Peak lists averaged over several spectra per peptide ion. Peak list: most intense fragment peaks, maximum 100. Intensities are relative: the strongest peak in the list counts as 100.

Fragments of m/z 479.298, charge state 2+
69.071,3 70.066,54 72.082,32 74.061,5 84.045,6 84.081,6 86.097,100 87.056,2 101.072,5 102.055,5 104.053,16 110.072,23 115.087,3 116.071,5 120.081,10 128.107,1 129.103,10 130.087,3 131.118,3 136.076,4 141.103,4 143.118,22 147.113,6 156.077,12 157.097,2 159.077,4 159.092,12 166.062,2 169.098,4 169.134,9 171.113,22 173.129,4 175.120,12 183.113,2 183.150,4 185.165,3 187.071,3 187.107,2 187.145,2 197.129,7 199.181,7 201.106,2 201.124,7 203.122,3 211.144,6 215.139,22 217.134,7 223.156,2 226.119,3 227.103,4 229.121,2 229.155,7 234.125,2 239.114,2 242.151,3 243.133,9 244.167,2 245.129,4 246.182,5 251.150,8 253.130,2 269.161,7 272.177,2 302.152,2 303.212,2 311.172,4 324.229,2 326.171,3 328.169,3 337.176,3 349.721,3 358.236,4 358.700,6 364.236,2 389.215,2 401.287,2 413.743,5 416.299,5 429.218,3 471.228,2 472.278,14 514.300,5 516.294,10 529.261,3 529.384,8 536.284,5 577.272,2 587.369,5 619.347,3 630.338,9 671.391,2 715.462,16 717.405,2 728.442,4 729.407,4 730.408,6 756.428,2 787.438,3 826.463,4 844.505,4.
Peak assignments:
| m/z | ion |
|---|---|
| 147.113 | y1 +K |
| 303.212 | y2 +R |
| 416.299 | y3 +I |
| 529.384 | y4 +L |
| 715.462 | y5 +W |
| 358.236 | y5++ |
| 844.505 | y6 +E |
| 243.133 | b2 +LE |
| 429.218 | b3 +W |
| 129.103 | y1-H2O |
| 130.087 | y1-NH3 |
| 349.721 | y5-NH3++ |
| 215.139 | a2 |
| 84.045 | imm(E-H2O) |
| 84.081 | imm(K-NH3) |
| 86.097 | imm(L/I) |
| 102.055 | imm(E) |
| 159.092 | imm(W) |
Sequences that fit:
- LEWLIRK (secure, 99%)
Mods: none
Elemental formula: C46H76N12O10
Order not fixed by the main ion series: none

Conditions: Organism(s): Escherichia coli. Ions fragmented via HCD.